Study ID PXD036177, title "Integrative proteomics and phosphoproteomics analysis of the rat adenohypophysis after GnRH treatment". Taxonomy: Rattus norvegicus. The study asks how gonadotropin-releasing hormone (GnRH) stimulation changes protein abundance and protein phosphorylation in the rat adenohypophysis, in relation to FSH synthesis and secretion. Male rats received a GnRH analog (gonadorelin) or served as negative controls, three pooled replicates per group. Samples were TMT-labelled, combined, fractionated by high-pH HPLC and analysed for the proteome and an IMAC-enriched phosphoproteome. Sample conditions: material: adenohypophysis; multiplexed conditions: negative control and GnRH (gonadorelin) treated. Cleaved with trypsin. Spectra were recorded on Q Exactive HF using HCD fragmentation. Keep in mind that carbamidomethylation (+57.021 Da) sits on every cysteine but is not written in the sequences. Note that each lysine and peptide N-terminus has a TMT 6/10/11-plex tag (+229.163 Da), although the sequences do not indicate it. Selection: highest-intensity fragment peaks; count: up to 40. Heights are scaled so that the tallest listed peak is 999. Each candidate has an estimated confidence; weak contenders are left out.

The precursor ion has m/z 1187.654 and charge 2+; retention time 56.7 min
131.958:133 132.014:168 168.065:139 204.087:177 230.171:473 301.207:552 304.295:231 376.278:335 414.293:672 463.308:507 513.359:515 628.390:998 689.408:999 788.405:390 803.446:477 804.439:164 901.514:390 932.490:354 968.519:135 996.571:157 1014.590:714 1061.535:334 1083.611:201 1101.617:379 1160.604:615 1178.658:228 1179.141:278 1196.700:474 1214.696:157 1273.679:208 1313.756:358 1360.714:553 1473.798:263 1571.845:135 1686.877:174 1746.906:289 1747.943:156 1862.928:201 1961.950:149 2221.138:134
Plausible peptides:
1) AIVDCIISIVEENPESK	0.99
Calculated mass: 2373.2867 Da
Matched intensity: 86%
Cleavages seen: 15 of 16
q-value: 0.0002
Fragment matches:
230.171: intact tag
301.207: b1
376.278: y1
414.293: b2
463.308: y2
513.359: b3
628.390: b4
689.408: y4
788.405: b5
803.446: y5
901.514: b6
932.490: y6
996.571: b7-H2O
1014.590: b7
1061.535: y7
1083.611: b8-H2O
1101.617: b8
1160.604: y8
1178.658: prec-H2O^2
1179.141: prec-NH3^2
1196.700: b9-H2O
1214.696: b9
1273.679: y9
1313.756: b10
1360.714: y10
1473.798: y11
1571.845: b12
1746.906: y13